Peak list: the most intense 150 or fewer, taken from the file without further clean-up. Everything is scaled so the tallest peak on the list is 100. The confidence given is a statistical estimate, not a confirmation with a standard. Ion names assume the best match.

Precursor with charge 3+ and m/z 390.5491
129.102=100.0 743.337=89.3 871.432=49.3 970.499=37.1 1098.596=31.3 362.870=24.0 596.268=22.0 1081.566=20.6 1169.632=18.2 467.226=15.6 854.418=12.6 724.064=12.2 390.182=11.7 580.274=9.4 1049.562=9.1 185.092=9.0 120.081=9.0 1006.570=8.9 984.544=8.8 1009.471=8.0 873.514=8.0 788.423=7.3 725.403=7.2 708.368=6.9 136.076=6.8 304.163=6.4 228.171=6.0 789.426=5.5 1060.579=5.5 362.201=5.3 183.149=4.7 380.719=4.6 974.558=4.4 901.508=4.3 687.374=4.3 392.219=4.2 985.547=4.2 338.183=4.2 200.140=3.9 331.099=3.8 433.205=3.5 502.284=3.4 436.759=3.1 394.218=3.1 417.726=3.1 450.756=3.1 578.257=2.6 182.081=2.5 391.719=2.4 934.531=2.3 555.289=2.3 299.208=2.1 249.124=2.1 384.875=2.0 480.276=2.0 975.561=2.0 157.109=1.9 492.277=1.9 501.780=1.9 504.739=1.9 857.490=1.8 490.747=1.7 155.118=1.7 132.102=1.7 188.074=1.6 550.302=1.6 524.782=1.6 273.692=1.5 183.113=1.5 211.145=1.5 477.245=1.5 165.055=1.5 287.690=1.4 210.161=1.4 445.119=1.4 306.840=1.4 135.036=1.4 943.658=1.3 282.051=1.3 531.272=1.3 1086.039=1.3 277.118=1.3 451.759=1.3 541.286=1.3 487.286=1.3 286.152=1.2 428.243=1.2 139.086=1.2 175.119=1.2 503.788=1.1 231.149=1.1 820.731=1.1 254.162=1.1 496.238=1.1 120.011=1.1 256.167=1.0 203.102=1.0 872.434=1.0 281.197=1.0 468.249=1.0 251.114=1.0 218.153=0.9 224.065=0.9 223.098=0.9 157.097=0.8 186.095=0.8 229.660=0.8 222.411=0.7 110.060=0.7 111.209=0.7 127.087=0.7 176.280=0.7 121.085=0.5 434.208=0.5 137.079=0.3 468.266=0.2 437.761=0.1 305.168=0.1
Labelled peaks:
y5: 743.337
y6: 871.432
y7: 970.499
y8: 1098.596
y4: 596.268
y8-17: 1081.566
p: 1169.632
y3: 467.226
immonium F: 120.081
immonium Y: 136.076
int(KV): 228.171
y2: 338.183
b2: 200.140
y4-18: 578.257
y1: 182.081
b3: 299.208
int(FE-28): 249.124
p-17(3+): 384.875
b2-17: 183.113
y7-17(2+): 477.245
b5(2+): 287.690
int(FE): 277.118
y8-17(2+): 541.286
int(ER): 286.152
y6 M+1: 872.434
b3-18: 281.197
immonium F M+1: 121.085
immonium Y M+1: 137.079
Best match: AKVKFEERY
Probability correct: 0.99
Modified residues: none | Calculated mass: 1168.6241 Da | Share of listed intensity explained: 46% | Backbone bonds with an ion: 8 of 8 | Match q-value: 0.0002 | Taxon: Homo sapiens | Order not shown by the fragments: none

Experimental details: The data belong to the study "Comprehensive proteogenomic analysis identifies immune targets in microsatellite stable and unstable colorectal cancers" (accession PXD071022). Taxonomy: Homo sapiens. Protease treatment was omitted before the peptides were measured. MS instrument: Orbitrap Ascend.